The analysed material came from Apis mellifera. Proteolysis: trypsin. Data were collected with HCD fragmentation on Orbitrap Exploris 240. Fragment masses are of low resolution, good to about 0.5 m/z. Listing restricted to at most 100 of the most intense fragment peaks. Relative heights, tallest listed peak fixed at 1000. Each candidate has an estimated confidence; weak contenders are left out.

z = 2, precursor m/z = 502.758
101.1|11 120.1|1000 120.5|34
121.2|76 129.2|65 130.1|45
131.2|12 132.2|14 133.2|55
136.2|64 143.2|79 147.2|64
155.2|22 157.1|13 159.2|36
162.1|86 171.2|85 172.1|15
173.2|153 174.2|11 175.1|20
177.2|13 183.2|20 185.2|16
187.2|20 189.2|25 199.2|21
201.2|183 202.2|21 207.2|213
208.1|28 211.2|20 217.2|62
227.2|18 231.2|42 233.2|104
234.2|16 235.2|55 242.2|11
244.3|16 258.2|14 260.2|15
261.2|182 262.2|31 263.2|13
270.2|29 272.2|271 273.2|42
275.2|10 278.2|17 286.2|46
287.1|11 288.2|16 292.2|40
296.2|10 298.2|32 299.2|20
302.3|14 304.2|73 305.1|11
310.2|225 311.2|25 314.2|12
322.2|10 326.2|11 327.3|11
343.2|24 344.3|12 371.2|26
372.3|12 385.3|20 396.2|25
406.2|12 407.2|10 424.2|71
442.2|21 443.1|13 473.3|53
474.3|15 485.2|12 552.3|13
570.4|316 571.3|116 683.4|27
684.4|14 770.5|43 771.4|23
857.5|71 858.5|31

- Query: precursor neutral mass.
  By the relation M = (m/z − 1.00728) × 2, M is 1003.501 Da.

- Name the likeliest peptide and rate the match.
  FSSLPYYK 99%

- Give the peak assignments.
  y_4 570.4
y_2 310.2
a_2 207.2
y_4 13C 571.3
b_3-H2O 304.2
y_7 857.5
y_1-H2O 129.2
y_1 147.2
Imm-Y 136.2
b_2-H2O 217.2
b_2 235.2
y_3 473.3
y_6 770.5
y_2-H2O 292.2
b_7 858.5
y_5 683.4
y_6 13C 771.4
y_3 13C 474.3
y_5 13C 684.4

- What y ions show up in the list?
  y1, y2, y3, y4, y5, y6 and y7.

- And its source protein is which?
  Hexamerin 70c (Hex70c, A0A8U1C2Y4), residues 315 to 322.

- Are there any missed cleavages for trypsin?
  Count: 0.

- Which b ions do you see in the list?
  b2 and b7.